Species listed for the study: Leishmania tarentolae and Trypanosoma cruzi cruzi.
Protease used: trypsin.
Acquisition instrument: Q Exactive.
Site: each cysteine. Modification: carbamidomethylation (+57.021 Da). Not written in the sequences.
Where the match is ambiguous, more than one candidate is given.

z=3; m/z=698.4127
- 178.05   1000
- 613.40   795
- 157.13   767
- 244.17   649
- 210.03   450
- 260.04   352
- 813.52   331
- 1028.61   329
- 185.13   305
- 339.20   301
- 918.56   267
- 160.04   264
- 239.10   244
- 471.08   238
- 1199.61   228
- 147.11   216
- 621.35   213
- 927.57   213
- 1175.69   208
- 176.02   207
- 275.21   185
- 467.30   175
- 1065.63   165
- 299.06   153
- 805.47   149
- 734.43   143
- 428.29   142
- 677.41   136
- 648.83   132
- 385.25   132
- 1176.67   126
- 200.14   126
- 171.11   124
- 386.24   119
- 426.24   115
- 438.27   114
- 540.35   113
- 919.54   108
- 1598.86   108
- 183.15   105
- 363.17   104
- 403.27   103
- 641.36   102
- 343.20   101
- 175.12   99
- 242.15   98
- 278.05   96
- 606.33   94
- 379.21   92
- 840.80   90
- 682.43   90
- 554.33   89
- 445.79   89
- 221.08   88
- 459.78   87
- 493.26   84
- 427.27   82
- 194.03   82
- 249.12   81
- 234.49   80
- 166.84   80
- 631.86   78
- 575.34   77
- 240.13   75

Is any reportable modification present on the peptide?
The answer is no.

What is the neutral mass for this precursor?
Applying (m/z − 1.00728) × 3 yields 2092.216 Da.

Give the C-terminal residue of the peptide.
Lysine (K).

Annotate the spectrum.
147.11 y1 | 157.13 a2 | 185.13 b2 | 242.15 IQ internal | 249.12 FT internal | 275.21 y2 | 339.20 b6++ | 363.17 FTN internal | 379.21 IHGA internal | 386.24 y3-NH3 | 403.27 y3 | 426.24 SPIQ internal | 427.27 b4 | 459.78 b9++ | 467.30 PIQK internal | 540.35 b5 | 613.40 y5 | 631.86 b12-H2O++ | 677.41 b6 | 682.43 y6-H2O | 734.43 b7 | 805.47 b8 | 813.52 y7 | 918.56 b9 | 927.57 y8 | 1028.61 y9 | 1065.63 b10 | 1175.69 y10

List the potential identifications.
ALKNIHGAIFTNLSPIQKK
Posterior probability: 99%

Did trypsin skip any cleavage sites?
Yes: after K3 and K18 (2 in all).

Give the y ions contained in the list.
y1, y2, y3, y5, y7, y8, y9 and y10.

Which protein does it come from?
Uncharacterized protein (LtaPh_2005600, A0A640KEI6, Leishmania tarentolae), residues 95 to 113.

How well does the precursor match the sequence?
Since the calculated m/z is 698.4125, the error works out to +0.3 ppm.